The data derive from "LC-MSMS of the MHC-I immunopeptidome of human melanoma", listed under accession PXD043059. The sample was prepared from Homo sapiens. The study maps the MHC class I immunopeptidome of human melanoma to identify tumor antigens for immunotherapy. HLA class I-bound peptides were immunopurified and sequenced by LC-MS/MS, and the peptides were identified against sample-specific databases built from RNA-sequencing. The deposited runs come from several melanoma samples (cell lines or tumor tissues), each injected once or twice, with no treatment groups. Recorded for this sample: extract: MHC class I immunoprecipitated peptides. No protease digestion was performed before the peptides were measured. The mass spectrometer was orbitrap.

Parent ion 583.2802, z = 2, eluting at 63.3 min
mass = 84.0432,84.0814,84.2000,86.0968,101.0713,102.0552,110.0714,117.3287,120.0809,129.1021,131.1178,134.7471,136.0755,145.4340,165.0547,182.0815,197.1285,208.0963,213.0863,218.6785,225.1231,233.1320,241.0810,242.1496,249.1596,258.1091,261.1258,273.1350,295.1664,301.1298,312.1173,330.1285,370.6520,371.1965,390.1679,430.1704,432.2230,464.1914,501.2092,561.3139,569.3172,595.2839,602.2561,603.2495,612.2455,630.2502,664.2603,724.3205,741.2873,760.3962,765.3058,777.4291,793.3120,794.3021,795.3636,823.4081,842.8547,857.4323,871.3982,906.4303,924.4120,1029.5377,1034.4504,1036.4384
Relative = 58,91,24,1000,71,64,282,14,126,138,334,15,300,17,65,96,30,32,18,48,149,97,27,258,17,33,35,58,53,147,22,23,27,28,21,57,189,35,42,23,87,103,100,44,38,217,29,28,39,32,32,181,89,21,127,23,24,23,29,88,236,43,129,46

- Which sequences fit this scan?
  LQEAEYHYL [fairly high] or LQAEEYHLY [very low]
More than one sequence is compatible with the scan.

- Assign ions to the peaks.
  295.1664,y2
432.2230,y3
595.2839,y4
724.3205,y5
795.3636,y6
924.4120,y7
242.1496,b2
371.1965,b3
871.3982,b7
1034.4504,b8
225.1231,b2-NH3
258.1091,int. QE
273.1350,int. YH-CO
301.1298,int. YH
312.1173,int. EAE-H2O
330.1285,int. EAE
430.1704,int. EYH
464.1914,int. YHY
501.2092,int. AEYH
84.0432,E-H2O immonium
86.0968,L/I immonium
101.0713,Q immonium
102.0552,E immonium
110.0714,H immonium
136.0755,Y immonium

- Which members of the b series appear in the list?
  b2, b3, b7 and b8.

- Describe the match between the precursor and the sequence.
  The error is +0.6 ppm relative to the theoretical m/z of 583.2798.

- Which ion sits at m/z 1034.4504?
  The peak at m/z 1034.4504 is assigned to b8, which represents the first 8 residues (LQEAEYHY), charge 1+.

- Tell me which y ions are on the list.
  y2, y3, y4, y5, y6 and y7.